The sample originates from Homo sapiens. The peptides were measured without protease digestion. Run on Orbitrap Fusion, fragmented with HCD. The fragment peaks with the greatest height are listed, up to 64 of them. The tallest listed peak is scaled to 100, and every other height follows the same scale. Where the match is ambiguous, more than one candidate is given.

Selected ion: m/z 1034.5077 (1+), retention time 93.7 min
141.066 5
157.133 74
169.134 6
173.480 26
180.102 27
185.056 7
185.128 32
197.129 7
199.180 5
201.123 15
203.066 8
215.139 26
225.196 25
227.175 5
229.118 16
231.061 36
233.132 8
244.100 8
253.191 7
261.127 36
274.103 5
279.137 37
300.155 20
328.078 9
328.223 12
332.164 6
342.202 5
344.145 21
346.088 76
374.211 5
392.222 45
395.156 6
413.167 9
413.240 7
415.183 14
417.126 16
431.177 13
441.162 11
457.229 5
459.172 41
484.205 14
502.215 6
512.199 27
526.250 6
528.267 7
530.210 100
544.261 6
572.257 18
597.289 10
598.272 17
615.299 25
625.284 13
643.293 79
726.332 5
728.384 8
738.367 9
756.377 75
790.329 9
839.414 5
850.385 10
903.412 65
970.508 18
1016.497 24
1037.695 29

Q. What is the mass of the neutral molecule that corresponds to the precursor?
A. A neutral mass of 1033.500 Da follows from (m/z − 1.00728) × 1.

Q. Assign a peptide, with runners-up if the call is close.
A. AIDDDIIM(+15.99)L [99%]

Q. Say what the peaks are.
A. a2 157.133; b2 185.128; internal II-CO 199.180; internal ID-CO 201.123; internal DD-CO 203.066; y2-CH4SO 215.139; internal II 227.175; internal ID 229.118; internal DD 231.061; y2-H2O 261.127; y2 279.137; b3 300.155; y3-CH4SO 328.223; internal DII 342.202; internal IDD 344.145; internal DDD 346.088; y3-H2O 374.211; y3 392.222; b4 415.183; internal DDII 457.229; internal IDDD 459.172; a5 502.215; b5-H2O 512.199; b5 530.210; a6 615.299; b6-H2O 625.284; b6 643.293; a7 728.384; b7-H2O 738.367; b7 756.377; b8-CH4SO 839.414; y7 850.385; b8 903.412; prec-CH4SO 970.508; prec-H2O 1016.497